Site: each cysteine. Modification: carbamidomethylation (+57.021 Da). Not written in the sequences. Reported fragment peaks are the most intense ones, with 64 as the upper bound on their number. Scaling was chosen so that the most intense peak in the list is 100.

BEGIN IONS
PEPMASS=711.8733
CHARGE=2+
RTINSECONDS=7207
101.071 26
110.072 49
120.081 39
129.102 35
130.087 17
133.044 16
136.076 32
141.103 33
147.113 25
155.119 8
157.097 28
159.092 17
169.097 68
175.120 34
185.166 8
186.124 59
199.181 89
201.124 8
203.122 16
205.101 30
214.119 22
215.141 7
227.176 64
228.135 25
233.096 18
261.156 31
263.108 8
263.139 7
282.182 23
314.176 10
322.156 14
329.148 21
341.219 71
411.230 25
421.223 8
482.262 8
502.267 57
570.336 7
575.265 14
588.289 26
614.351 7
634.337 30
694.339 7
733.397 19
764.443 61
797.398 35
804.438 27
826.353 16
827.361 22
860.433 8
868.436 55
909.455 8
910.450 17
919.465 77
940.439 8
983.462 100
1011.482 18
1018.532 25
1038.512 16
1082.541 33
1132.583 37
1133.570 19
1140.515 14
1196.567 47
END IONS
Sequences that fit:
* LLNVDAYNVVM[+15.9949]R - 99%
PTMs: oxidation on M11 | Theoretical neutral mass: 1421.7337 Da | Mass error: -1.2 ppm | Bond coverage: 9 of 11 | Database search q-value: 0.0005 | Protein match: DNA-directed RNA polymerase (POLRMT, E1BZ13) | Residues: 261-272
Labelled peaks: y1 +R 175.120, y2 +M[+15.9949] 322.156, y3 +V 421.223, y5 +NV 634.337, y6 +Y 797.398, y7 +A 868.436, y8 +D 983.462, y9 +V 1082.541, y10 +N 1196.567, b2 +LL 227.176, b3 +N 341.219, y5-CH4SO 570.336, y6-CH4SO 733.397, y7-CH4SO 804.438, y8-CH4SO 919.465, y9-CH4SO 1018.532, y10-CH4SO 1132.583, a2 199.181, int(NVD) 329.148, Imm-Y 136.076

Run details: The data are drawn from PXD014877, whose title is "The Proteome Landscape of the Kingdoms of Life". Sample conditions: organism: Gallus gallus; fraction: high-pH fraction 7. Proteolysis: trypsin. Instrument and fragmentation method: Q Exactive, HCD.